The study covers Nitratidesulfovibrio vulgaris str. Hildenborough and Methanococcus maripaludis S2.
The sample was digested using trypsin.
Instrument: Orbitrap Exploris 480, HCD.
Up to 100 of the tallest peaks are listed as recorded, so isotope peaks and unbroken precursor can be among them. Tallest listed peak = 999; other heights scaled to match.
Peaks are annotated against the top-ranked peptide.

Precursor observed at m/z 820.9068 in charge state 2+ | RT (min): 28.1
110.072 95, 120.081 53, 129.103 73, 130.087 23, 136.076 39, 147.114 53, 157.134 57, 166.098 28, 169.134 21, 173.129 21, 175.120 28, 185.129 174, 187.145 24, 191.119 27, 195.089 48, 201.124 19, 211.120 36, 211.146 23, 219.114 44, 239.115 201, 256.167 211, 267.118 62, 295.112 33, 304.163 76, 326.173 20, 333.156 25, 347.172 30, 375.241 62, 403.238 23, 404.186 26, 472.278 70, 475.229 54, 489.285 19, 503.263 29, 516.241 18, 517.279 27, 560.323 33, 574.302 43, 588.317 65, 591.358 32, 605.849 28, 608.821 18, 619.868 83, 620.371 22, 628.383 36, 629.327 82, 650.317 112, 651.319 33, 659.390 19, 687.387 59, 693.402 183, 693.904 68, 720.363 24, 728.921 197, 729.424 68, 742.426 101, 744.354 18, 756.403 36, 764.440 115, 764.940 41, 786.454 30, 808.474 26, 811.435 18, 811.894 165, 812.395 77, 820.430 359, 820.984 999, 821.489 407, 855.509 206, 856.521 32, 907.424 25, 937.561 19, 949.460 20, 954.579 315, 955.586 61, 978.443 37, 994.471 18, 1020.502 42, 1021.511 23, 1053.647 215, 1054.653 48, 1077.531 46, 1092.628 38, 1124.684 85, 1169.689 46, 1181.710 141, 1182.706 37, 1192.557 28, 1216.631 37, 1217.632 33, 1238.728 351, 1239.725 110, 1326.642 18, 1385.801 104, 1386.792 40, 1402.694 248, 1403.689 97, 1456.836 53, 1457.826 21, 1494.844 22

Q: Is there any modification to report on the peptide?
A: Nope.

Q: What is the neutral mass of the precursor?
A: 1639.799 Da, the result of (m/z minus 1.00728) times 2.

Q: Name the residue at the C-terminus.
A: Arginine (R)

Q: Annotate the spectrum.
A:
175.120 y1
304.163 y2
516.241 y4
629.327 y5
744.354 y6
907.424 y7
978.443 y8
1077.531 y9
1192.557 y10
1402.694 y12
239.115 b2
994.471 b9-18
211.120 a2
811.894 p-18^2
326.173 int PLD
110.072 imm H
136.076 imm Y
812.395 p-18^2 isotope
1403.689 y12 isotope

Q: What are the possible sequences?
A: HTPLDVAYDLPDER
Est. probability: 0.99
Probably mixed in: IAAFGGAVVLNRPLDK, 2+, precursor 820.98. Ions: y1 147.114, b2 185.129, b3 256.167, b4 403.238, y4 472.278, b6 517.279, b7 588.317, y5 628.383, b8 687.387, y6 742.426, b9 786.454, y7 855.509, y8 954.579, y9 1053.647, y10 1124.684, b12 1169.689, y11 1181.710, y12 1238.728, y13 1385.801, y14 1456.836, b15 1494.844